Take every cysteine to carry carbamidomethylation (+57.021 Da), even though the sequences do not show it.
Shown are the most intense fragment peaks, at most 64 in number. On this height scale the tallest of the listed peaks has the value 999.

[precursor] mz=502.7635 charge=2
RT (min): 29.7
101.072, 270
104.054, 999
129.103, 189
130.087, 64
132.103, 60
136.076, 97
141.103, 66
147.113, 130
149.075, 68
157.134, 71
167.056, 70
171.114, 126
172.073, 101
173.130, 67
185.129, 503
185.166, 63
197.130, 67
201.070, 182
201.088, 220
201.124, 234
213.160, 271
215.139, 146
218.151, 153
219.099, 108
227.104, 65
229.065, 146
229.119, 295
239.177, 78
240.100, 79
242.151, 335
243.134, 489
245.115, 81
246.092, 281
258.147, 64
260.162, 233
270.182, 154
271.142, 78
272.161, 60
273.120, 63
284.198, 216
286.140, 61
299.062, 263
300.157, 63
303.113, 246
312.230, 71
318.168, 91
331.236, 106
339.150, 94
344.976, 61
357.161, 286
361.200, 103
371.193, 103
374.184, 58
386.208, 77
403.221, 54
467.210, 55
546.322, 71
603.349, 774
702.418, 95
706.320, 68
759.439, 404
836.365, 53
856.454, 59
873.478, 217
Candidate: MNGVGSQLAK
Conf.: 99%
Chemical formula: C41H73N13O14S
Calculated mass: 1003.5121 Da
Backbone bonds with an ion: 8 of 9
Measured neutral mass: 1003.512 Da
Peak labels:
* 101.072 = immonium Q
* 104.054 = immonium M
* 129.103 = y1-H2O
* 130.087 = y1-NH3
* 147.113 = y1
* 201.124 = y2-NH3
* 218.151 = y2
* 229.065 = b2-NH3
* 246.092 = b2
* 271.142 = internal NGV
* 273.120 = internal GSQ
* 303.113 = b3
* 331.236 = y3
* 386.208 = internal GSQL
* 546.322 = y5
* 603.349 = y6
* 702.418 = y7
* 759.439 = y8
* 856.454 = y9-NH3
* 873.478 = y9

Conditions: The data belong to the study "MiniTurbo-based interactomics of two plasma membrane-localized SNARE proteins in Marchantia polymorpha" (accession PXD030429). The material is from Marchantia polymorpha. Protease for the digest: trypsin. Fragment spectra were generated by HCD and measured on Q Exactive.